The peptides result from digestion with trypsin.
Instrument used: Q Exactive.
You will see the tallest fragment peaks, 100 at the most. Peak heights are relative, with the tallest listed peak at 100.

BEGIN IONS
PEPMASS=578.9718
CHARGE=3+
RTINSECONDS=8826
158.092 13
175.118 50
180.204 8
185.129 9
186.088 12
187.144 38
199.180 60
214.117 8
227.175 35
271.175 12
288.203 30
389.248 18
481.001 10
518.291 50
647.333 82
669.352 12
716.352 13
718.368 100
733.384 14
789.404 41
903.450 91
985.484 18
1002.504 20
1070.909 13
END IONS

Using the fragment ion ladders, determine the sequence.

Precursor m/z 578.9718 at 3+ works out to 1733.894 Da neutral mass.

Starting from water plus a proton (19.018), the y series reads from the C-terminus:
y1 175.118: +156.100 = R
y2 288.203: +113.085 = L/I
y3 389.248: +101.045 = T
y4 518.291: +129.043 = E
y5 647.333: +129.042 = E
y6 718.368: +71.035 = A
y7 789.404: +71.036 = A
y8 903.450: +114.046 = N
y9 1002.504: +99.054 = V
MH+ - last y ion: 732.40 = residues not identified by this step

Beginning at a proton (1.007), read the b ions from the N-terminus:
b2 227.175: +226.168 = maybe L/I + L/I
b? 733.384: +506.209 = residues not identified by this step

The steps fix {226.168}{506.209}VNAAEETLR, where a mass stands for residues that they leave open. Leu and Ile weigh the same, so both are written L.

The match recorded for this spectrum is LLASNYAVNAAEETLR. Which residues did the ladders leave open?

226.168 Da is LL, whose residues add up to 226.168.
506.209 Da is ASNYA, whose residues add up to 506.213.
Total: 1733.895 Da calculated, 1733.894 Da from the precursor.

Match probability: 99%
Labelled peaks: 175.118 -> y1, 288.203 -> y2, 389.248 -> y3, 518.291 -> y4, 647.333 -> y5, 718.368 -> y6, 789.404 -> y7, 903.450 -> y8, 1002.504 -> y9, 227.175 -> b2, 733.384 -> b7, 158.092 -> y1-17, 271.175 -> y2-17, 985.484 -> y9-17, 716.352 -> b7-17, 199.180 -> a2, 185.129 -> int LA, 186.088 -> int NA, 214.117 -> int VN